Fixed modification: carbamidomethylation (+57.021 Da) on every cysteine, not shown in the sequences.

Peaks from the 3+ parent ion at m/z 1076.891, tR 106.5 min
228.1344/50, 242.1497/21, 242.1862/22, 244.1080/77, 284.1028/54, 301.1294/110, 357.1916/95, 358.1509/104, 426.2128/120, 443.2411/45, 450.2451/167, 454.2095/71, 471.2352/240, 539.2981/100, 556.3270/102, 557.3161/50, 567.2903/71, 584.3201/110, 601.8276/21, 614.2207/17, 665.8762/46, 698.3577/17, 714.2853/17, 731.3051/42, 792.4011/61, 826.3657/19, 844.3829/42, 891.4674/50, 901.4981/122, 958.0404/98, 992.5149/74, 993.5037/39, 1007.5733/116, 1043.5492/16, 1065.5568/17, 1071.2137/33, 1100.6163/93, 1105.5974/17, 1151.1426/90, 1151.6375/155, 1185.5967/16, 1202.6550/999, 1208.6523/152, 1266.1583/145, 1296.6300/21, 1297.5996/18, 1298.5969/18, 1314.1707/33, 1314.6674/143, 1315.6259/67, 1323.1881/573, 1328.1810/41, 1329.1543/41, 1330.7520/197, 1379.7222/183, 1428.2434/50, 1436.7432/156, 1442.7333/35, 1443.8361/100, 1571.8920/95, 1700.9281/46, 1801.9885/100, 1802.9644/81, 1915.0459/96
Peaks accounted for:
450.2451 y(3) +FQR
792.4011 y(6) +NLD
891.4674 y(7) +V
992.5149 y(8) +T
1105.5974 y(9) +L
1202.6550 y(10) +P
601.8276 y(10)(2+)
1330.7520 y(11) +K
665.8762 y(11)(2+)
1443.8361 y(12) +L
1571.8920 y(13) +Q
1700.9281 y(14) +E
1801.9885 y(15) +T
901.4981 y(15)(2+)
1915.0459 y(16) +I
958.0404 y(16)(2+)
1007.5733 y(17)(2+) +V
1100.6163 y(18)(2+) +W
1151.1426 y(19)(2+) +T
1208.6523 y(20)(2+) +D
1266.1583 y(21)(2+) +N(+0.98)
1323.1881 y(22)(2+) +N
1379.7222 y(23)(2+) +I
1436.7432 y(24)(2+) +N
357.1916 b(3) +LGW
471.2352 b(4) +N
584.3201 b(5) +I
698.3577 b(6) +N
1314.1707 y(22)-H2O(2+)
1314.6674 y(22)-NH3(2+)
1428.2434 y(24)-NH3(2+)
454.2095 b(4)-NH3
567.2903 b(5)-NH3
1297.5996 b(11)-NH3
443.2411 a(4)
556.3270 a(5)
1071.2137 prec-NH3(3+)
228.1344 internal NI
242.1497 internal QL
242.1862 internal LK
244.1080 internal GW
301.1294 internal WN
358.1509 internal GWN
1151.6375 y(19)(2+) M+1
1298.5969 b(11)-NH3 M+1
Potential peptides:
  LGWNINN(+0.98)DTWVITEQLKPLTVNLDFQR, 98%
PTMs: deamidation on N7; Monoisotopic mass: 3227.6615 Da; Explained intensity: 87%; From protein: Acid ceramidase (ASAH1, Q13510); Protein's organism: Homo sapiens; Precursor neutral mass: 3227.651 Da

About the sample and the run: The sample was sourced from Homo sapiens. Experimental condition: material: lung tissue; clinical group: lung adenocarcinoma tumor; method: nanoLC-MS/MS, Q Exactive Plus, data-dependent, label-free. Peptide fragmentation: HCD.